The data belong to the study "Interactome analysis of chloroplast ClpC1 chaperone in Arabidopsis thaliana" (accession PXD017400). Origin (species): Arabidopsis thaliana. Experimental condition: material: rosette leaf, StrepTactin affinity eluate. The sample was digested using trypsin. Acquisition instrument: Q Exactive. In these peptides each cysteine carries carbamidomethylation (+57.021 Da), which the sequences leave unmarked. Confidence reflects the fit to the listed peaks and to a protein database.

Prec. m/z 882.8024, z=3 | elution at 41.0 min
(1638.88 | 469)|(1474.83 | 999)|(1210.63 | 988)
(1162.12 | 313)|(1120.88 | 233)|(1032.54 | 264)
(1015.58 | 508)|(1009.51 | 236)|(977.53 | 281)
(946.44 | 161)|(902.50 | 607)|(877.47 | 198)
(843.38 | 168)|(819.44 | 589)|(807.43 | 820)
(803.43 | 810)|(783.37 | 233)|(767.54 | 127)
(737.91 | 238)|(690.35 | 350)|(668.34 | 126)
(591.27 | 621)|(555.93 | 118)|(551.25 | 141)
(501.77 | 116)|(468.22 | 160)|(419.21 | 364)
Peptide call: (ac)-ALPNQQTVDYPSFKLVIVGDGGTGK (confidence 90%)
Error: +5.8 ppm
Matched intensity: 70%
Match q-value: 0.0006
Precursor neutral mass: 2645.385 Da
Order not fixed by the main ion series: A1-L2, P3-D9, P11-K14, G19-K25
Annotated peaks:
- y7, 591.27
- int(PNQQTV), 668.34
- y8, 690.35
- y15++, 737.91
- y9, 803.43
- y23+++, 807.43
- y16++, 819.44
- y10, 902.50
- b9, 1009.51
- y11, 1015.58
- y20-NH3++, 1032.54
- y23++, 1210.63
- y15, 1474.83